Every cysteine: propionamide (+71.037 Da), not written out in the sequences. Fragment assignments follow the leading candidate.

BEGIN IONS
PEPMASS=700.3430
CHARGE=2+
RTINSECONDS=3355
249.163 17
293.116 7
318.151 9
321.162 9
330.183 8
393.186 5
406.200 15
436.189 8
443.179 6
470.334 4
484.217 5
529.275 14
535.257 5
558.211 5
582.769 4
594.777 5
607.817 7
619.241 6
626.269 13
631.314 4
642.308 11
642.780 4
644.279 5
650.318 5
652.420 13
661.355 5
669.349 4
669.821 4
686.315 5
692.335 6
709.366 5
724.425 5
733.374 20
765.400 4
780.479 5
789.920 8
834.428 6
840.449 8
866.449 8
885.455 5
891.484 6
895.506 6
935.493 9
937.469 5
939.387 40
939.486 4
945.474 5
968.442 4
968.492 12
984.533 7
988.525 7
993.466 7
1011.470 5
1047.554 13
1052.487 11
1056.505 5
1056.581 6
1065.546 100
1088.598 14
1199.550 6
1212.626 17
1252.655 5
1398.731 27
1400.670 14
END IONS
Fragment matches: y2 at 321.162; b3-H2O at 330.183; y3 at 436.189; y4 at 535.257; y7 at 939.387; y8 at 1052.487; y9 at 1199.550
Proposed sequence: LSFICTEVDCK
Est. probability: 90%
Modified residues: only the fixed ones | Elemental formula: C60H98N14O20S2 | Precursor error: +13.7 ppm | Explained intensity: 14% | Cleavages seen: 6 of 10 | From protein: Fermitin family homolog 2 (FERMT2, Q96AC1) | Species: Homo sapiens | Observed mass: 1398.671 Da | Order not fixed by the main ion series: L1-S2, C5-E7, C10-K11

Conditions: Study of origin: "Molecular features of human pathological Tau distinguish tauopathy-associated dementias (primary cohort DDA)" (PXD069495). Species: Homo sapiens. Sample conditions: material: cerebral cortex; clinical group: Alzheimer disease; extract: sarkosyl-insoluble fraction. Proteins were proteolysed with trypsin. Acquisition was done on timsTOF Pro.